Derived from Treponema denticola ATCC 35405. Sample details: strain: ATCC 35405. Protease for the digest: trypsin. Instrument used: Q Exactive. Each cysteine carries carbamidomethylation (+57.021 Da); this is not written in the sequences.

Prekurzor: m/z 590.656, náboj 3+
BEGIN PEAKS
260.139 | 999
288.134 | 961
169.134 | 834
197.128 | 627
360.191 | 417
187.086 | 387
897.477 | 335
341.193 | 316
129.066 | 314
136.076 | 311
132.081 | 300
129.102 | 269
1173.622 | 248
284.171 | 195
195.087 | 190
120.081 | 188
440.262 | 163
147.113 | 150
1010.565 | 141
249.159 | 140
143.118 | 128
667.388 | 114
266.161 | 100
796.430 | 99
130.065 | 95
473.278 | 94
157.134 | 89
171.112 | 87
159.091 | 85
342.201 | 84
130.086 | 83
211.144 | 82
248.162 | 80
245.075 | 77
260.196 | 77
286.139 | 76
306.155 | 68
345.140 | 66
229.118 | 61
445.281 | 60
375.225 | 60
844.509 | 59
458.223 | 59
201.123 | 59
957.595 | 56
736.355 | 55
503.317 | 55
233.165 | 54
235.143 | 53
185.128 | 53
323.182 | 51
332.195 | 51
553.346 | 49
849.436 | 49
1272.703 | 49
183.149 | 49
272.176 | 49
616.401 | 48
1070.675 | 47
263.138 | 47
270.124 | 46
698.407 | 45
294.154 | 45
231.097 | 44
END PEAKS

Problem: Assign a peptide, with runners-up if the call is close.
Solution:
* TWIPVYITENLVGHK | secure

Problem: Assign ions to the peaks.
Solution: 147.11 y1, 284.17 y2, 341.19 y3, 440.26 y4, 553.35 y5, 667.39 y6, 796.43 y7, 897.48 y8, 1010.57 y9, 1173.62 y10, 1272.70 y11, 288.13 b2, 129.10 y1-H2O, 130.09 y1-NH3, 266.16 y2-H2O, 323.18 y3-H2O, 270.12 b2-H2O, 260.14 a2, 169.13 int(PV-CO), 183.15 int(IP-CO), 195.09 int(GH), 197.13 int(PV), 211.14 int(IP), 231.10 int(TE), 235.14 int(VY-CO), 263.14 int(VY), 294.15 int(VGH), 345.14 int(TEN), 360.19 int(PVY), 458.22 int(ITEN), 473.28 int(IPVY), 136.08 immonium Y, 159.09 immonium W
Probable co-eluting peptide: ALFLLDMETK (2+), giving 185.13 b2, 248.16 y2, 332.20 b3, 445.28 b4, 736.36 y6, 849.44 y7